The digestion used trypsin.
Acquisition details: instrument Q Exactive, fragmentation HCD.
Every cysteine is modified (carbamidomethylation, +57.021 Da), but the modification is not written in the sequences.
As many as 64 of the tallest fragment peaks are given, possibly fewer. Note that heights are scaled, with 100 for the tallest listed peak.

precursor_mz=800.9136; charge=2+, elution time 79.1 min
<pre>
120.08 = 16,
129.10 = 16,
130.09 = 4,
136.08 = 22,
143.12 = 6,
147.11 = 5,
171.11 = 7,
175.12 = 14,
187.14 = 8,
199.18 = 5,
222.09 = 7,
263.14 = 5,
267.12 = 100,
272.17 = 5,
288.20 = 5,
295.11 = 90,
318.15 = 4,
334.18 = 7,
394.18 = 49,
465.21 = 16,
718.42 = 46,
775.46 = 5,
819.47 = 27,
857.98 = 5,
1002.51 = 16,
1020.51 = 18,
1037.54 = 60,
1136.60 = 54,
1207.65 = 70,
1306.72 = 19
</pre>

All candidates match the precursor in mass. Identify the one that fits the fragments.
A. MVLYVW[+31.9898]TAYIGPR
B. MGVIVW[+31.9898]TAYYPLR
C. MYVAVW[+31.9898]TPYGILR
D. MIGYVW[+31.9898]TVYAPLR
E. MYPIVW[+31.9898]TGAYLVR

C, namely MYVAVW[+31.9898]TPYGILR.

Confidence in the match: 0.90
Identified fragments: 136.08 (immonium Y) | 143.12 (VA-CO internal) | 171.11 (VA internal) | 175.12 (y1) | 263.14 (YV internal) | 267.12 (a2) | 288.20 (y2) | 295.11 (b2) | 318.15 (VW[+31.9898] internal) | 334.18 (YVA internal) | 394.18 (b3) | 465.21 (b4) | 718.42 (y6) | 819.47 (y7) | 1020.51 (y8-NH3) | 1037.54 (y8) | 1136.60 (y9) | 1207.65 (y10) | 1306.72 (y11)